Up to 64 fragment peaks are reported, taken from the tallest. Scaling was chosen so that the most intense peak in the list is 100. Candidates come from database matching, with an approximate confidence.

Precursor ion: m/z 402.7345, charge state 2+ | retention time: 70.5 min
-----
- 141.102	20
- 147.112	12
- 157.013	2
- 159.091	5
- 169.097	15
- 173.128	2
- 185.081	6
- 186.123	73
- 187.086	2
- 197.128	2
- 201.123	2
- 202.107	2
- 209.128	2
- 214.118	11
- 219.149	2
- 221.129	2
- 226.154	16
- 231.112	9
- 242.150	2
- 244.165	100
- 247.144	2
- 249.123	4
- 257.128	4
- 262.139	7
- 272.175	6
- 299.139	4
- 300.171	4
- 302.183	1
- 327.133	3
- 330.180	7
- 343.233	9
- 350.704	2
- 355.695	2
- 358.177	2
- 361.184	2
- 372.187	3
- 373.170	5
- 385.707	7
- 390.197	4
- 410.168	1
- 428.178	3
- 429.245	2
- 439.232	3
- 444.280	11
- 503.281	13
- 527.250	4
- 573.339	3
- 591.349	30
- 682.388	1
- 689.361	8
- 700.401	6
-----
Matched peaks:
m/z 147.11: y1
m/z 173.13: int TV-CO
m/z 186.12: a2
m/z 197.13: int VP
m/z 201.12: int TV
m/z 214.12: b2
m/z 219.15: int VF-CO
m/z 221.13: int FT-CO
m/z 226.15: y2-H2O
m/z 231.11: int FT-H2O
m/z 244.17: y2
m/z 247.14: int VF
m/z 249.12: int FT
m/z 343.23: y3
m/z 361.18: b3
m/z 444.28: y4
m/z 573.34: y5-H2O
m/z 591.35: y5
Peptide candidates:
1. NVFTVPK [confident]
PTMs: none; Monoisotopic mass: 803.4541 Da; Precursor error: +0.4 ppm; Share of listed intensity explained: 65%; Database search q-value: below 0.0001; Source protein: Translation initiation factor IF-2 (infB, Q6MMS6); Order taken from the database: N1-V2

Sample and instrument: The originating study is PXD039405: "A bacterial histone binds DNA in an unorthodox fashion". Conditions of this sample: organism: Bdellovibrio bacteriovorus; material: cells; extract: whole cell extract; method: Q Exactive, HCD, 120 min gradient. Cleaved with trypsin. Fragmentation was carried out by HCD.